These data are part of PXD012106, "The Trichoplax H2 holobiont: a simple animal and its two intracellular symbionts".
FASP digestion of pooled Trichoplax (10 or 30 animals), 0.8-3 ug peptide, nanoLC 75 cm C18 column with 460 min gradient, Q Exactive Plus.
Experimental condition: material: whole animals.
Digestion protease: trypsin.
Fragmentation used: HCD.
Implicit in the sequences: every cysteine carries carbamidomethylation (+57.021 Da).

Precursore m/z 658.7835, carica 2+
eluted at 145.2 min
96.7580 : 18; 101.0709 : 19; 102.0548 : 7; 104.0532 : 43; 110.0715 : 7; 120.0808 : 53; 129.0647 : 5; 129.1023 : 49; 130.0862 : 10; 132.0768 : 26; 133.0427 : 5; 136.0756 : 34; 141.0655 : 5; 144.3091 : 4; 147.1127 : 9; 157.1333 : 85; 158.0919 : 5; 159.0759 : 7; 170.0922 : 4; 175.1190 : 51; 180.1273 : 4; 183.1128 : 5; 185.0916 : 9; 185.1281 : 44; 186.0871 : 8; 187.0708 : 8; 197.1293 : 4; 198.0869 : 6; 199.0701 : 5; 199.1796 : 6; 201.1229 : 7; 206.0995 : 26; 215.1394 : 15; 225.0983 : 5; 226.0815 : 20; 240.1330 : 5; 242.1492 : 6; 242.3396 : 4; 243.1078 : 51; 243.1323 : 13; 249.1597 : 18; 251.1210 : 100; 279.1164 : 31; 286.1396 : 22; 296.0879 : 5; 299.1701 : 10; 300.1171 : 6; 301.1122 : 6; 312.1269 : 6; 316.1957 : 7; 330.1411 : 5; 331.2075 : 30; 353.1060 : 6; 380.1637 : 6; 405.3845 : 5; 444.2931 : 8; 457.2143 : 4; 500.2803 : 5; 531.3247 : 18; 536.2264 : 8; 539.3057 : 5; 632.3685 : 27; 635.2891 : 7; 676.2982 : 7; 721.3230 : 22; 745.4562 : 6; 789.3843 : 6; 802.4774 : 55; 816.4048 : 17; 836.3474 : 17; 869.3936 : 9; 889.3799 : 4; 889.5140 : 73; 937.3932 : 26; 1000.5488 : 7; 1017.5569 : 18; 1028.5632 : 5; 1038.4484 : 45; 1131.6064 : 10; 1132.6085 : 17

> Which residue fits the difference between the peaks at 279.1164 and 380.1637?
Here the gap is 101.0473, a match for threonine (T) with its residue mass of 101.0477.

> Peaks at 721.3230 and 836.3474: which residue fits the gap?
The gap equals 115.0244 and corresponds to aspartate (D), which has a residue mass of 115.0269.

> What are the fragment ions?
175.12	y1 +R
721.32	y6
836.35	y7 +D
937.39	y8 +T
1038.45	y9 +T
279.12	b2 +MF
380.16	b3 +T
158.09	y1-17
251.12	a2
102.05	imm(E)
104.05	imm(M)
120.08	imm(F)

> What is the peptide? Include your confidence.
MFTTDGSWSER 98%